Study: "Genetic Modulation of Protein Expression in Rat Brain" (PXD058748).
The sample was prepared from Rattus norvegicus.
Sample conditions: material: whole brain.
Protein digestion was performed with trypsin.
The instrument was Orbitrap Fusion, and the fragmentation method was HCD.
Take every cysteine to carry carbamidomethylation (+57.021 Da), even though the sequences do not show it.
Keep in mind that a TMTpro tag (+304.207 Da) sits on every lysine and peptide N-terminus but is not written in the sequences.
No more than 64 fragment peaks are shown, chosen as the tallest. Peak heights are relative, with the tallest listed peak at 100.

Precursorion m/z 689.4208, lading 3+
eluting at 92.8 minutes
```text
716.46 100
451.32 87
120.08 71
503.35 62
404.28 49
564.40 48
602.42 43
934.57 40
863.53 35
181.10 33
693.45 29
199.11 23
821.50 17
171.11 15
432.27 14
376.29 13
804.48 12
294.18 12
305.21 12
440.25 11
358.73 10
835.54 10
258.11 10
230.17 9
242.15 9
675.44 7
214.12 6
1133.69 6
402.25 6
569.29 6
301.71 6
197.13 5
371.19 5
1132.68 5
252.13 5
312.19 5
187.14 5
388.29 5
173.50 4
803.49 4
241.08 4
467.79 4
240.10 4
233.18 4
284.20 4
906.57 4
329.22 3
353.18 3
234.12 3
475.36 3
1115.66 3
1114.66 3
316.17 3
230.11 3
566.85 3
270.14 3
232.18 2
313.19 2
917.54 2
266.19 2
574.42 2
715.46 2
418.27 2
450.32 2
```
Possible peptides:
#1 VVVNFAPTIQEIK	99%
Mods: only the fixed ones
Chemical formula: C84[13C]14H162N18[15N]4O25
Theoretical neutral mass: 2065.2433 Da
Matched intensity: 89%
From protein: Neuronal growth regulator 1 (Negr1, Q9Z0J8)
Neutral mass: 2065.241 Da
Peak assignments: [(451.32, "y1"), (564.40, "y2"), (693.45, "y3"), (821.50, "y4"), (566.85, "y7++"), (404.28, "b1"), (503.35, "b2"), (602.42, "b3"), (716.46, "b4"), (863.53, "b5"), (934.57, "b6"), (675.44, "y3-H2O"), (803.49, "y4-H2O"), (804.48, "y4-NH3"), (402.25, "y4-H2O++"), (917.54, "b6-NH3"), (1114.66, "b8-H2O"), (376.29, "a1"), (475.36, "a2"), (574.42, "a3"), (835.54, "a5"), (906.57, "a6"), (171.11, "internal PT-CO"), (181.10, "internal PT-H2O"), (199.11, "internal PT"), (214.12, "internal VN"), (230.11, "internal QE-CO"), (240.10, "internal QE-H2O"), (242.15, "internal IQ"), (252.13, "internal APT-H2O"), (258.11, "internal QE"), (270.14, "internal APT"), (294.18, "internal PTI-H2O"), (312.19, "internal PTI"), (313.19, "internal VVN"), (316.17, "internal FAP"), (353.18, "internal IQE-H2O"), (371.19, "internal IQE"), (440.25, "internal PTIQ"), (569.29, "internal PTIQE"), (120.08, "Imm-F"), (305.21, "tag ion"), (1115.66, "b8-H2O 13C")]